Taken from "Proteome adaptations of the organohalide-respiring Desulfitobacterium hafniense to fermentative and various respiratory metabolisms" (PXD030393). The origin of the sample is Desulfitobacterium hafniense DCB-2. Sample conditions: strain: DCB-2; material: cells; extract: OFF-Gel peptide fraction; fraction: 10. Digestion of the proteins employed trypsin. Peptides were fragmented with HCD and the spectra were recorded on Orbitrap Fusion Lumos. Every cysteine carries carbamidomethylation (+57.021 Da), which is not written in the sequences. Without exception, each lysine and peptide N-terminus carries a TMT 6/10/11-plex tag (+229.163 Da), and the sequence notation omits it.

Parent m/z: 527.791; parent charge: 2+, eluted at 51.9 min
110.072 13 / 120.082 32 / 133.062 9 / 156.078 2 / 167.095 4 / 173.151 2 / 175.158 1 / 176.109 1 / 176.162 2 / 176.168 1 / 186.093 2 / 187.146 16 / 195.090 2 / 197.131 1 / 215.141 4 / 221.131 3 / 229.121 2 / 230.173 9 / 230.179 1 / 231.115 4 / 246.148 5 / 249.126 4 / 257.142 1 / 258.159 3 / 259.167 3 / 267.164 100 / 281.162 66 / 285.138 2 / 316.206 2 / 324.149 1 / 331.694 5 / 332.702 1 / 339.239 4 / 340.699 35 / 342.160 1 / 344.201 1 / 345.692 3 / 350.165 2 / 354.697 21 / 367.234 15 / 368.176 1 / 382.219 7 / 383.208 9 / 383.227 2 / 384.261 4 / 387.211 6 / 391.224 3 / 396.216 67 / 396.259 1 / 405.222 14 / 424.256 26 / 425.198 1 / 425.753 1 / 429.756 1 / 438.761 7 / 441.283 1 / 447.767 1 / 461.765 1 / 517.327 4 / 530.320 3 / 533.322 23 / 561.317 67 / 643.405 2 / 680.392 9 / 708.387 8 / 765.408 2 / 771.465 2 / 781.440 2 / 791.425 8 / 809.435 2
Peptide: HGHFTIN
Est. probability: 98%
Mods: only the fixed ones
Chemical formula: C45[13C]4H72N13[15N]O12
Monoisotopic mass: 1053.5559 Da
Matched intensity: 57%
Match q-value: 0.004
From protein: Small ribosomal subunit protein uS4 (rpsD, B8G1Z3)
Residues: 123-129
Organism: Desulfitobacterium hafniense
Observed mass: 1053.567 Da
Peptide ends: one end was not made by the enzyme
Fragment matches:
133.062	y1
246.148	y2
367.234	b1
424.256	b2
561.317	b3
708.387	b4
354.697	b4(2+)
809.435	b5
405.222	b5(2+)
461.765	b6(2+)
229.121	y2-17
345.692	b4-18(2+)
791.425	b5-18
396.216	b5-18(2+)
339.239	a1
396.259	a2
533.322	a3
680.392	a4
781.440	a5
167.095	internal GH-28
187.146	internal TI-28
195.090	internal GH
197.131	internal TI-18
215.141	internal TI
221.131	internal FT-28
231.115	internal FT-18
249.126	internal FT
257.142	internal HF-28
285.138	internal HF
342.160	internal GHF
110.072	Imm-H
120.082	Imm-F
230.173	whole tag